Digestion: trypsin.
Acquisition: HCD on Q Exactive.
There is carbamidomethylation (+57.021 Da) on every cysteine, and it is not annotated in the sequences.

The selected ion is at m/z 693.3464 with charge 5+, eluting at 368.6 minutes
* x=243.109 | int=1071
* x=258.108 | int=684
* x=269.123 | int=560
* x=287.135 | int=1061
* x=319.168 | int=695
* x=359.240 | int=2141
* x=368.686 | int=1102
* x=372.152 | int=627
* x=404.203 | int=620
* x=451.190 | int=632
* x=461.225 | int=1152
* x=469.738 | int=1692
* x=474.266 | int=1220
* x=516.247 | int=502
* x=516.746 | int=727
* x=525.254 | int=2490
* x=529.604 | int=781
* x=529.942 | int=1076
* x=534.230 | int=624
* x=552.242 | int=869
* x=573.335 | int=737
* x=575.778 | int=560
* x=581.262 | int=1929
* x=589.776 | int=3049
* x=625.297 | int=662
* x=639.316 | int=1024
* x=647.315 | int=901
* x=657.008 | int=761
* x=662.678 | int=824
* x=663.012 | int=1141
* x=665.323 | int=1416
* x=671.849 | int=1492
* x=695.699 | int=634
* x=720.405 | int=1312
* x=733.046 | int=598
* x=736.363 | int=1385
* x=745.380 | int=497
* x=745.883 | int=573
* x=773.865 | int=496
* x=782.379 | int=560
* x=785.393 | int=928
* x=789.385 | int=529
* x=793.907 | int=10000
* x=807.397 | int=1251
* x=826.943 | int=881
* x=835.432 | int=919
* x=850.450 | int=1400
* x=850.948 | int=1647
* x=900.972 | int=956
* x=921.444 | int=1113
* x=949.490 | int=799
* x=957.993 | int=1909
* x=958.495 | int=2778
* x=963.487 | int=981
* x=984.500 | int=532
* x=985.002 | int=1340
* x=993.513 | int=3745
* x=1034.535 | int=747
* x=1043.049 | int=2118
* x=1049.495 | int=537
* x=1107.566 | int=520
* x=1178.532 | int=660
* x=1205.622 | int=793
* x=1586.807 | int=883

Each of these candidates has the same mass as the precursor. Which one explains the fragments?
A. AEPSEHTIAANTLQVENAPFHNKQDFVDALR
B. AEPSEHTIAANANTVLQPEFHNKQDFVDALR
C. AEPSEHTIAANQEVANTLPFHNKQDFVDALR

Option C.

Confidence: almost certain, 99%
Fragment annotation: 243.11 is int NQ, 258.11 is int QE, 269.12 is int ANT-H2O, 287.14 is int ANT, 359.24 is y3, 372.15 is int NQE, 451.19 is int PSEH, 474.27 is y4, 529.60 is y13+++, 529.94 is y13+++ isotope, 552.24 is int PSEHT, 573.34 is y5, 625.30 is b12++, 662.68 is y17+++, 663.01 is y17+++ isotope, 665.32 is int PSEHTI, 671.85 is y11++, 695.70 is y18+++, 720.41 is y6, 745.38 is y12++, 745.88 is y12++ isotope, 785.39 is y13-NH3++, 793.91 is y13++, 835.43 is y7, 850.45 is y14++, 850.95 is y14++ isotope, 900.97 is y15++, 949.49 is y16-NH3++, 957.99 is y16++, 958.50 is y16++ isotope, 963.49 is y8, 984.50 is y17-H2O++, 985.00 is y17-NH3++, 993.51 is y17++, 1034.54 is y18-NH3++, 1043.05 is y18++, 1107.57 is y19++, 1205.62 is y10, 1586.81 is y13